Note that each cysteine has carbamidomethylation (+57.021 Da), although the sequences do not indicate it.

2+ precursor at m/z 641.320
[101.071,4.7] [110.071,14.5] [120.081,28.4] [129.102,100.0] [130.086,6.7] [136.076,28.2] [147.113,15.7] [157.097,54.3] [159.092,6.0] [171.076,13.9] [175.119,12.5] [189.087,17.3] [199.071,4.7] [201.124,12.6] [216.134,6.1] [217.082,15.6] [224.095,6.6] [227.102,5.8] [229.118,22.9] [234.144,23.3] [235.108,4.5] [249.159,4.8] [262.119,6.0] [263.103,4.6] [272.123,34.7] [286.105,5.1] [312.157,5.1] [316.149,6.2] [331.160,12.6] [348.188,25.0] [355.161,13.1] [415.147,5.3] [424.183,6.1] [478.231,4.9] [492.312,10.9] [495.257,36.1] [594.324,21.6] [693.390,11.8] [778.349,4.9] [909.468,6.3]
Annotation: 120.081 is immonium F | 129.102 is a1+ | 130.086 is y1-NH3+ | 147.113 is y1+ | 157.097 is b1+ | 171.076 is int. TS-H2O | 189.087 is int. TS | 199.071 is int. DT-H2O | 201.124 is int. EV-CO | 216.134 is y2-H2O+ | 217.082 is int. DT | 229.118 is int. EV | 234.144 is y2+ | 262.119 is int. FN | 272.123 is b2+ | 316.149 is int. SEV | 331.160 is y3-NH3+ | 348.188 is y3+ | 355.161 is b3-H2O+ | 478.231 is y4-NH3+ | 495.257 is y4+ | 594.324 is y5+ | 693.390 is y6+ | 909.468 is y8+
What it could be:
1) (carb)-LDTSEVVFNSK (85%)
Modified residues: carbamylation on the N-terminus | Bond coverage: 9 of 10 | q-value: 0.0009 | From protein: Galectin-7 (LGALS7, P47929) | Position in protein: 55-65 | Protein's organism: Homo sapiens | Precursor neutral mass: 1280.625 Da | Residues the ladder does not order: S4-E5

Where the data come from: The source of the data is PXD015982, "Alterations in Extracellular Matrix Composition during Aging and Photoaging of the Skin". Origin (species): Homo sapiens. Sample details: material: skin, hip; extract: cellular fraction (NaCl/CHAPS). For digestion, trypsin was used. Analysis was carried out on LTQ Orbitrap Velos.